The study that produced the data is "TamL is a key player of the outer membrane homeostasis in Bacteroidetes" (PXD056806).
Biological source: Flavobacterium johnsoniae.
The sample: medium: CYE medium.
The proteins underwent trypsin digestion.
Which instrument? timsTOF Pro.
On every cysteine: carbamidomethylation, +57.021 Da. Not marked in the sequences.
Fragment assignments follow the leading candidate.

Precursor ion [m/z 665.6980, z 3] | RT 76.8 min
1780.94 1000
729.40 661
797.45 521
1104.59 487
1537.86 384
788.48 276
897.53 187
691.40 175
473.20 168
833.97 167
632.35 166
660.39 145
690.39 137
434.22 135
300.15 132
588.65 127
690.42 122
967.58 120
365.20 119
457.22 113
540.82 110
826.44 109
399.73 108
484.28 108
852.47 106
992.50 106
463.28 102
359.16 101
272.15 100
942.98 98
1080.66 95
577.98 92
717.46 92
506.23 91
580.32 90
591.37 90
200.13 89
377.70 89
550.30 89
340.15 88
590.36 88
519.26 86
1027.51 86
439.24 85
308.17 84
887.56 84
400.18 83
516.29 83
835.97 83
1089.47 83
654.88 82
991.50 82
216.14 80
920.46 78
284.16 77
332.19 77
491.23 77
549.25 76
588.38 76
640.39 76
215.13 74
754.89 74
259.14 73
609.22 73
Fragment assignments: y4 (434.22); y6 (660.39); y7 (797.45); y9++ (484.28); y10++ (540.82); y11++ (590.36); y12++ (654.88); y13++ (690.39); y15 (1537.86); y17 (1780.94); int. AEV (300.15); int. AVH (308.17)
What it could be:
1. TLDQSAAEVIAVHIISEAK: 0.99
Mods: none; Precursor error: +1.9 ppm; Bonds covered: 10 of 18; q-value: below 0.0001; Protein match: Transcriptional regulator, AraC family (Fjoh_2992, A5FFK1); Order not shown by the fragments: T1-L2, D3-Q4, S5-A6, A11-V12, S16-K19